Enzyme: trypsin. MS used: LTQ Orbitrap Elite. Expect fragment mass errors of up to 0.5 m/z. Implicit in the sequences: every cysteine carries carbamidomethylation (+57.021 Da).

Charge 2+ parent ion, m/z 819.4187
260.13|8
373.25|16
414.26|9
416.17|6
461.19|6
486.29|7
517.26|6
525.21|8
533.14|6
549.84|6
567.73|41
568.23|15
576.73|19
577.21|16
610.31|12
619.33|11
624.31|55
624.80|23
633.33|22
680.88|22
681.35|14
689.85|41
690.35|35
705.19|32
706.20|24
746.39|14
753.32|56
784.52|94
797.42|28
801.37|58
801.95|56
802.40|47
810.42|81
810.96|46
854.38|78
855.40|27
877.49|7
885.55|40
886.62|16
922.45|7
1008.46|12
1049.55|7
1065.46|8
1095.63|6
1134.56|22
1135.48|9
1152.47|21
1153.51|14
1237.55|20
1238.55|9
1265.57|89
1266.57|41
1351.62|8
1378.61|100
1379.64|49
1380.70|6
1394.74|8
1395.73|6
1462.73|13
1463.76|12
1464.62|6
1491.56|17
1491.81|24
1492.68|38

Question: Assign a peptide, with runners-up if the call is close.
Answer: SRGCYETPGGSILLK
Certainty: 99%

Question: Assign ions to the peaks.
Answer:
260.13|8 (y2)
373.25|16 (y3)
414.26|9 (?)
416.17|6 (?)
461.19|6 (b4)
486.29|7 (y4)
517.26|6 (?)
525.21|8 (?)
533.14|6 (?)
549.84|6 (?)
567.73|41 (?)
568.23|15 (?)
576.73|19 (b11++)
577.21|16 (?)
610.31|12 (?)
619.33|11 (?)
624.31|55 (b5)
624.80|23 (?)
633.33|22 (b12++)
680.88|22 (?)
681.35|14 (?)
689.85|41 (b13++)
690.35|35 (?)
705.19|32 (?)
706.20|24 (?)
746.39|14 (b14++)
753.32|56 (b6)
784.52|94 (y8)
797.42|28 (?)
801.37|58 (?)
801.95|56 (?)
802.40|47 (?)
810.42|81 (p-H2O++)
810.96|46 (?)
854.38|78 (b7)
855.40|27 (b7 13C)
877.49|7 (?)
885.55|40 (y9)
886.62|16 (y9 13C)
922.45|7 (?)
1008.46|12 (b9)
1049.55|7 (?)
1065.46|8 (b10)
1095.63|6 (?)
1134.56|22 (b11-H2O)
1135.48|9 (?)
1152.47|21 (b11)
1153.51|14 (b11 13C)
1237.55|20 (a12)
1238.55|9 (?)
1265.57|89 (b12)
1266.57|41 (b12 13C)
1351.62|8 (?)
1378.61|100 (b13)
1379.64|49 (b13 13C)
1380.70|6 (?)
1394.74|8 (y13)
1395.73|6 (y13 13C)
1462.73|13 (?)
1463.76|12 (?)
1464.62|6 (?)
1491.56|17 (?)
1491.81|24 (b14)
1492.68|38 (?)

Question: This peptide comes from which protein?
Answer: Argininosuccinate synthase (argG, A0A1E7YSB2), residues 269 to 283.